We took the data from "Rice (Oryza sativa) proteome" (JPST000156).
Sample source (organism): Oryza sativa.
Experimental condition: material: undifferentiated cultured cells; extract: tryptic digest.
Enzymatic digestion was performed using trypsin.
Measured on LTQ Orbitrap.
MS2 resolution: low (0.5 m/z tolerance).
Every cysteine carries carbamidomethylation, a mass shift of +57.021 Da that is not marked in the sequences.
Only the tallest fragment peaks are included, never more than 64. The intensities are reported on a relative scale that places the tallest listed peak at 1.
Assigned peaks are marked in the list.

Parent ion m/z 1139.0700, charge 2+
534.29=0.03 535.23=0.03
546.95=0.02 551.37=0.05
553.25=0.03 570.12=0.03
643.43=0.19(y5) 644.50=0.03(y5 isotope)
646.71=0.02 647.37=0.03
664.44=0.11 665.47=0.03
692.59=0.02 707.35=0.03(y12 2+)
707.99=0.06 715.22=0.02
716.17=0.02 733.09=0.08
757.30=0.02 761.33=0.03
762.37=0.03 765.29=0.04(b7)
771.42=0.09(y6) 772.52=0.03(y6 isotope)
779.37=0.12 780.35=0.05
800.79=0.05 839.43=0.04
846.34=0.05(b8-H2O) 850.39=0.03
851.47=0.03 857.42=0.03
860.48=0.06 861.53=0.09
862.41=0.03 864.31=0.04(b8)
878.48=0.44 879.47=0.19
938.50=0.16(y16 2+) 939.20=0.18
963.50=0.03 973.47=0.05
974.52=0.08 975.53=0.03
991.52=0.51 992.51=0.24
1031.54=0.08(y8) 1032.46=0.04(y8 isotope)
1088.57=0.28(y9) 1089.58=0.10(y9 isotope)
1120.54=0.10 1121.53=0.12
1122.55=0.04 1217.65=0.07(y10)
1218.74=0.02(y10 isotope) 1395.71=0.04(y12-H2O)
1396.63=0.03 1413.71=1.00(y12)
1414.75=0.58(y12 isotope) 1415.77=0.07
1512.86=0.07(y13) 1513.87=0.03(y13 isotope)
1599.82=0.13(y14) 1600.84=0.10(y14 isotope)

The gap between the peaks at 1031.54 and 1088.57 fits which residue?
For a gap of 57.03, the match is glycine (G), with residue mass 57.02.

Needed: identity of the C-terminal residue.
Arginine (R)

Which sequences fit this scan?
SQADYISVPVEGPYKPAHYR
Confidence: 0.99